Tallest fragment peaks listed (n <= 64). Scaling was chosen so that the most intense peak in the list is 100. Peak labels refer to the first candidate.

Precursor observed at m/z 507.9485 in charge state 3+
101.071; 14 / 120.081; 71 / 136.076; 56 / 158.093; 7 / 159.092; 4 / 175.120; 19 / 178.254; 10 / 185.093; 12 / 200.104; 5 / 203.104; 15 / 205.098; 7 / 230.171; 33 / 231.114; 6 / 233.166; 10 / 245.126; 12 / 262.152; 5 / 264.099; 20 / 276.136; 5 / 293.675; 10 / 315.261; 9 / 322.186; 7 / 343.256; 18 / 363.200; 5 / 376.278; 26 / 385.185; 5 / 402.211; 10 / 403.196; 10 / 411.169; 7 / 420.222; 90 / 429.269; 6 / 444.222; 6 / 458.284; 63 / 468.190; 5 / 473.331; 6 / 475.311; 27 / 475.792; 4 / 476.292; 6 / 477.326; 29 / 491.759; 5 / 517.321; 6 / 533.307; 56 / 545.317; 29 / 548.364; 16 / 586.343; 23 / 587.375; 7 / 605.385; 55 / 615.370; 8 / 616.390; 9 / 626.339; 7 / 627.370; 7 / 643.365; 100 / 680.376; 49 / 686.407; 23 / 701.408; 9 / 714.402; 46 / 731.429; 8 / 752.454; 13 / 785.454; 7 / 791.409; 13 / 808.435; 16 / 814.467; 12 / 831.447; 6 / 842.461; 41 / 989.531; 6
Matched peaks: 101.071 = imm Q, 120.081 = imm F, 158.093 = y_1-17, 175.120 = y_1, 200.104 = internal-AQ, 230.171 = whole tag, 245.126 = y_2-17, 262.152 = y_2, 276.136 = internal-QF, 315.261 = a_1, 343.256 = b_1, 363.200 = y_3, 385.185 = internal-QGAQ, 402.211 = y_4-18, 403.196 = y_4-17, 420.222 = y_4, 458.284 = b_2, 533.307 = y_5, 586.343 = b_3, 615.370 = a_4, 626.339 = b_4-17, 643.365 = b_4, 680.376 = y_6, 686.407 = a_5, 714.402 = b_5, 791.409 = y_7-17, 808.435 = y_7, 814.467 = a_6, 842.461 = b_6, 989.531 = b_7
ID: (+229.16)-IDQGAQFIGTSR, 0.99
Modified residues: a TMT 6/10/11-plex tag on the N-terminus
Molecular formula: C63[13C]4H109N18[15N]O21
Calculated monoisotopic mass: 1520.8150 Da
Matched intensity: 63%
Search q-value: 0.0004
From protein: Polymer-forming cytoskeletal protein (Dhaf_4436, B8FVN9)
Protein positions: 109-120
Observed mass: 1520.824 Da

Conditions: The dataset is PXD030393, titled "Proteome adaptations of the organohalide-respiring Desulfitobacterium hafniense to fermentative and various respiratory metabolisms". The sample material stems from Desulfitobacterium hafniense DCB-2. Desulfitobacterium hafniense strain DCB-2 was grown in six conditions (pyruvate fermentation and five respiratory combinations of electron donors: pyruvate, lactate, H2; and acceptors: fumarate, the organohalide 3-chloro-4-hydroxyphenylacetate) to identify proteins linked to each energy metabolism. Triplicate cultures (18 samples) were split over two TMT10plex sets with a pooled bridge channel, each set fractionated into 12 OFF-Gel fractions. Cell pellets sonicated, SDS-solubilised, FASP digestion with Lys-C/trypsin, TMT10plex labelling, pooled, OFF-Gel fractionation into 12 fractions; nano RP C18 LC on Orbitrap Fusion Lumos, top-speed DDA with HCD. Recorded for this sample: strain: DCB-2; material: cells; extract: OFF-Gel peptide fraction; fraction: 06. For digestion, trypsin was used. Instrument: Orbitrap Fusion Lumos (fragmentation by HCD).